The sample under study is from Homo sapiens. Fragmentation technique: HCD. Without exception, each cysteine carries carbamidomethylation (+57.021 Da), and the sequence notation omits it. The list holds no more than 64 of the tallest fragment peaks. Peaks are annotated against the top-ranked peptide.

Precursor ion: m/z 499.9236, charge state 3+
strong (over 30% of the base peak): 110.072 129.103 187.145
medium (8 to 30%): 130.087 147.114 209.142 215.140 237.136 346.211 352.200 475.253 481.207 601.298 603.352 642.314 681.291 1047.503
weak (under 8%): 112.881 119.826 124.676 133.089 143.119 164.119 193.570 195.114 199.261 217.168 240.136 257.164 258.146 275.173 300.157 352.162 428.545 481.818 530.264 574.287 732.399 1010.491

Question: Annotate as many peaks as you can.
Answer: 110.072 is imm H | 129.103 is y1-18 | 130.087 is y1-17 | 147.114 is y1 | 187.145 is a2 | 209.142 is int HV-28 | 215.140 is b2 | 237.136 is int HV | 257.164 is y2-18 | 258.146 is y2-17 | 275.173 is y2 | 346.211 is y3 | 352.162 is int HVD | 352.200 is b3 | 428.545 is y11^3 | 475.253 is y4 | 481.207 is int HVDE | 603.352 is y5 | 642.314 is y11^2 | 732.399 is y6 | 1047.503 is y9

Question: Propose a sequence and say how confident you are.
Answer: TIHVDEAEKEAQK
Reliability: 99%